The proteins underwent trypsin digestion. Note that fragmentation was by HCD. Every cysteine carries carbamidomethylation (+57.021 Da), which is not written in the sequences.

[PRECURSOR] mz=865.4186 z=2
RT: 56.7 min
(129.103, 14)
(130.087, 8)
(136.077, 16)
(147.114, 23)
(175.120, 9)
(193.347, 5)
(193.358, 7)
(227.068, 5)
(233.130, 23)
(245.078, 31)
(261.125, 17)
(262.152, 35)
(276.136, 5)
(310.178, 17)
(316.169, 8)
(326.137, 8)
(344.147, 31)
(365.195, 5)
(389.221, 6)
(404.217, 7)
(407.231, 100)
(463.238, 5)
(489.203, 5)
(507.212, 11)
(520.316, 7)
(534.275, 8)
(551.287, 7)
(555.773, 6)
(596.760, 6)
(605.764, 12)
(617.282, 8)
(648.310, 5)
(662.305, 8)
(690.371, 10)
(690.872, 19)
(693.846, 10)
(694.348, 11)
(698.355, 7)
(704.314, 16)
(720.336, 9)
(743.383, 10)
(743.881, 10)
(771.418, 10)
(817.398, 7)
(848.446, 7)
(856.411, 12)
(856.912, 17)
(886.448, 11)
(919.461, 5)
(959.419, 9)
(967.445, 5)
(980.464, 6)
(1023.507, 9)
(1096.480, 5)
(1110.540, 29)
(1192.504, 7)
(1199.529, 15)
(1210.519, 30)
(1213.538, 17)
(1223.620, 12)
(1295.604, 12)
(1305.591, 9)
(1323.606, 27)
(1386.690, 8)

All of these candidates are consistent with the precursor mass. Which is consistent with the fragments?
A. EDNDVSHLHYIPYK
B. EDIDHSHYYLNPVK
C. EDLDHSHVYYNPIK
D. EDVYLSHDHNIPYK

D
Matched b and y ion counts: 10 for A, 3 for B, 4 for C and 22 for D.

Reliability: 0.99
Marked peaks:
y1 +K 147.114
y2 +Y 310.178
y3 +P 407.231
y4 +I 520.316
y6 +HN 771.418
y7 +D 886.448
y8 +H 1023.507
y9 +S 1110.540
y9(2+) 555.773
y10 +L 1223.620
y11 +Y 1386.690
y11(2+) 693.846
y12(2+) +V 743.383
b2 +ED 245.078
b3 +V 344.147
b4 +Y 507.212
b8 959.419
b9 +H 1096.480
b10 +N 1210.519
b10(2+) 605.764
b11 +I 1323.606
b11(2+) 662.305
y1-H2O 129.103
y1-NH3 130.087
y3-H2O 389.221
b2-H2O 227.068
b3-H2O 326.137
b4-H2O 489.203
b10-H2O 1192.504
b10-H2O(2+) 596.760
b11-H2O 1305.591
a11 1295.604
precursor-H2O(2+) 856.411
precursor-NH3(2+) 856.912
internal PY-CO 233.130
internal PY 261.125
internal HNI 365.195
Imm-Y 136.077
y11(2+)+i 694.348
y12(2+)+i 743.881